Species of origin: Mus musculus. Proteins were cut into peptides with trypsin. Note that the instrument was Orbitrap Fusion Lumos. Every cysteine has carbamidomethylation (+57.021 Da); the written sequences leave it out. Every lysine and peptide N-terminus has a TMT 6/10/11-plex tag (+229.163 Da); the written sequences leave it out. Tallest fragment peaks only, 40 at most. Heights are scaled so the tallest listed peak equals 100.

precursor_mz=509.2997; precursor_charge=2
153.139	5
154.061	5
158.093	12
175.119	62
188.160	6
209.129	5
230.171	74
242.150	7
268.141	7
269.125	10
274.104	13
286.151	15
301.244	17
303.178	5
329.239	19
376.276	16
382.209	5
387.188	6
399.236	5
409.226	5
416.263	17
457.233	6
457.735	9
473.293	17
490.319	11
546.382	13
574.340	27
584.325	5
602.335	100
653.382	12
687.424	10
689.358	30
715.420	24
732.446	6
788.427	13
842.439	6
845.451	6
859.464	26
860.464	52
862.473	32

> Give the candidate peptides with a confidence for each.
VSGELQR
Estimated confidence: 85%
Also possible: VGSELQR 15%

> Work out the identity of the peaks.
y1-NH3 = 158.093 | y1 = 175.119 | intact tag = 230.171 | internal LQ = 242.150 | internal SGE = 274.104 | y2-NH3 = 286.151 | a1 = 301.244 | y2 = 303.178 | b1 = 329.239 | internal SGEL = 387.188 | y3-NH3 = 399.236 | b3 = 473.293 | a4 = 574.340 | b4-H2O = 584.325 | b4 = 602.335 | a5 = 687.424 | y6 = 689.358 | b5 = 715.420